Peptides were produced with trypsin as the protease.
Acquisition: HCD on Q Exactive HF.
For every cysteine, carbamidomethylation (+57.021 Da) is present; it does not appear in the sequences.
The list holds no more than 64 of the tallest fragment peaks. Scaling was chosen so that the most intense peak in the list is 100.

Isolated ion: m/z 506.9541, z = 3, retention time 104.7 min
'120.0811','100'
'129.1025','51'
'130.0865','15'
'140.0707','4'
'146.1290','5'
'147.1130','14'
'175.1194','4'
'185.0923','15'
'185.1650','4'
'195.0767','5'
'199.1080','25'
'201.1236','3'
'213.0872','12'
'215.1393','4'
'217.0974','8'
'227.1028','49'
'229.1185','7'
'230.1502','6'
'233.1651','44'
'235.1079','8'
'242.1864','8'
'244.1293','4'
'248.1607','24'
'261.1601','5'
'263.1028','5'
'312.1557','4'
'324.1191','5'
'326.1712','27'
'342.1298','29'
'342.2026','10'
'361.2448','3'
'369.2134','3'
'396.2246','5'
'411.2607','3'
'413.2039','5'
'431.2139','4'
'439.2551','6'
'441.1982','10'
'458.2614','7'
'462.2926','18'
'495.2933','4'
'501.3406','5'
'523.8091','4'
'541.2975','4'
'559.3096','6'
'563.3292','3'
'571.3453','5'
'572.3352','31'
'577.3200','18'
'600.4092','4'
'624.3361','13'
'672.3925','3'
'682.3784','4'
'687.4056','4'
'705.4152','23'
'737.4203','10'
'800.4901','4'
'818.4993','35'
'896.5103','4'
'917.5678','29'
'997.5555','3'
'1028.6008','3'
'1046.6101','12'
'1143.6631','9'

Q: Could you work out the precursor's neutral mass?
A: 1517.840 Da, the result of (m/z minus 1.00728) times 3.

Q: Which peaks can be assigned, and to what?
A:
- y1 +K, 147.1130
- y2 +T, 248.1607
- y3 +L, 361.2448
- y4 +T, 462.2926
- y5 +D, 577.3200
- y6 +K, 705.4152
- y7 +L, 818.4993
- y8 +V, 917.5678
- y9 +E, 1046.6101
- y9(2+), 523.8091
- y10 +P, 1143.6631
- y10(2+), 572.3352
- b2 +LF, 261.1601
- y1-H2O, 129.1025
- y1-NH3, 130.0865
- y2-H2O, 230.1502
- y5-H2O, 559.3096
- y6-H2O, 687.4056
- y7-H2O, 800.4901
- y9-H2O, 1028.6008
- y10-H2O(2+), 563.3292
- a2, 233.1651
- int DP-CO, 185.0923
- int PE-CO, 199.1080
- int EV-CO, 201.1236
- int DP, 213.0872
- int TL, 215.1393
- int PE, 227.1028
- int EV, 229.1185
- int FD-CO, 235.1079
- int LK, 242.1864
- int KD, 244.1293
- int FD, 263.1028
- int DPE-H2O, 324.1191
- int PEV, 326.1712
- int DPE, 342.1298
- int EVL, 342.2026
- int DTLT, 431.2139
- int PEVL, 439.2551
- int DPEV, 441.1982
- int LKDT, 458.2614
- int PEVLKD, 682.3784
- immonium F, 120.0811

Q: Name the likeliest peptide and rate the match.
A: LFDPEVLKDTLTK, very high